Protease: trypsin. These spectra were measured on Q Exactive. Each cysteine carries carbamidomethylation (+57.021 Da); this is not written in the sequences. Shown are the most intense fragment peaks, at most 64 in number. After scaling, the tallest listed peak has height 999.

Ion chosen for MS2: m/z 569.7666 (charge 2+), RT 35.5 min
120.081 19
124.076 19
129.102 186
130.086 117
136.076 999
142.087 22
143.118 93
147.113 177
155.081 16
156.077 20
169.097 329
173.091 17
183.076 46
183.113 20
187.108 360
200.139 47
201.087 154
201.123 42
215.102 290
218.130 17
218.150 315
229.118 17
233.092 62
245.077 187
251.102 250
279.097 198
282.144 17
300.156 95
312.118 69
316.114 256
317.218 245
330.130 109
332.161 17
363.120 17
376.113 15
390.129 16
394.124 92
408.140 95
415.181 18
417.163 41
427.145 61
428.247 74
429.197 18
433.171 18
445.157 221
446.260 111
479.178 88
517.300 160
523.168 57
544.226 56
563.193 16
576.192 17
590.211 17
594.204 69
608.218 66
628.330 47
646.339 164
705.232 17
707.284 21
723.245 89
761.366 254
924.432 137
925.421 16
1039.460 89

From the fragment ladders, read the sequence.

Charge 2+ and m/z 569.7666 put the neutral mass of the precursor at 1137.519 Da.

With water plus a proton (19.018) as the starting point, the y ladder from the C-terminus reads:
y1 147.113: +128.095 = K
y2 218.150: +71.037 = A
y3 317.218: +99.068 = V
y4 446.260: +129.042 = E
y5 517.300: +71.040 = A
y6 646.339: +129.039 = E
y7 761.366: +115.027 = D
y8 924.432: +163.066 = Y
y9 1039.460: +115.028 = D
The last y ion falls 99.07 short of MH+, which corresponds to V

With a calculated mass of 1137.519 Da, VDYDEAEVAK is the matched peptide.

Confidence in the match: 99%
Fragment annotation: y1-H2O at 129.102 | y1-NH3 at 130.086 | immonium Y at 136.076 | y1 at 147.113 | int(EA-CO) at 173.091 | int(EA-H2O) at 183.076 | a2 at 187.108 | y2-H2O at 200.139 | int(EA) at 201.087 | y2-NH3 at 201.123 | b2 at 215.102 | y2 at 218.150 | int(EV) at 229.118 | int(DE) at 245.077 | int(DY-CO) at 251.102 | int(DY) at 279.097 | int(AEV-H2O) at 282.144 | int(AEV) at 300.156 | int(EAE-H2O) at 312.118 | int(DEA) at 316.114 | y3 at 317.218 | int(EAE) at 330.130 | int(YDE-H2O) at 390.129 | int(DYD) at 394.124 | int(YDE) at 408.140 | y4-H2O at 428.247 | int(EAEV) at 429.197 | int(DEAE) at 445.157 | y4 at 446.260 | int(YDEA) at 479.178 | y5 at 517.300 | int(DYDE) at 523.168 | y6-H2O at 628.330 | y6 at 646.339 | y7 at 761.366 | y8 at 924.432 | y9 at 1039.460